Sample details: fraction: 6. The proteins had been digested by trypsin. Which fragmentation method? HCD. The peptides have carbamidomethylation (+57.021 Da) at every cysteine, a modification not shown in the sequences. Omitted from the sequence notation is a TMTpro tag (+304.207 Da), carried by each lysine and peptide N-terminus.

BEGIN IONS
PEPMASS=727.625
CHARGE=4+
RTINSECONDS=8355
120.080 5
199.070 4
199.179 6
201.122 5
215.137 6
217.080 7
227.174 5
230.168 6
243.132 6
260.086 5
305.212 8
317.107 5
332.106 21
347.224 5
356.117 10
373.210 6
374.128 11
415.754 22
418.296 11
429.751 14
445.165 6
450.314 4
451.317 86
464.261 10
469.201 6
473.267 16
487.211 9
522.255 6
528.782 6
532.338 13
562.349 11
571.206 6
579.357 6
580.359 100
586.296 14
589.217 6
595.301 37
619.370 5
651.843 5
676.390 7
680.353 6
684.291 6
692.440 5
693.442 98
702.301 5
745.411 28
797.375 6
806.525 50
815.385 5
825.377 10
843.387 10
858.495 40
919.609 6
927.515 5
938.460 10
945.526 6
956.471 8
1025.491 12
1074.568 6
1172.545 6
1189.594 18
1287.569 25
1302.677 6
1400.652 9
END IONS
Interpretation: LNSGS[+79.9663]LSEDLGSAGGSGDIILEK (likely) / LNS[+79.9663]GSLSEDLGSAGGSGDIILEK (long shot)
Peaks accounted for (top candidate): 451.32 (y1); 580.36 (y2); 693.44 (y3); 347.22 (y3^2); 806.53 (y4); 919.61 (y5); 418.30 (b1); 532.34 (b2); 619.37 (b3); 676.39 (b4); 843.39 (b5); 956.47 (b6); 1172.55 (b8); 1287.57 (b9); 1400.65 (b10); 562.35 (y2-H2O); 745.41 (b5-H3PO4); 825.38 (b5-H2O); 858.50 (b6-H3PO4); 938.46 (b6-H2O); 945.53 (b7-H3PO4); 1025.49 (b7-H2O); 1074.57 (b8-H3PO4); 1189.59 (b9-H3PO4); 1302.68 (b10-H3PO4); 199.07 (SE-H2O internal); 199.18 (II-CO internal); 201.12 (LS internal); 215.14 (LE-CO internal); 217.08 (SE internal); 227.17 (II internal); 243.13 (LE internal); 260.09 (SGD internal); 317.11 (GSGD internal); 332.11 (SED internal); 305.21 (tag ion)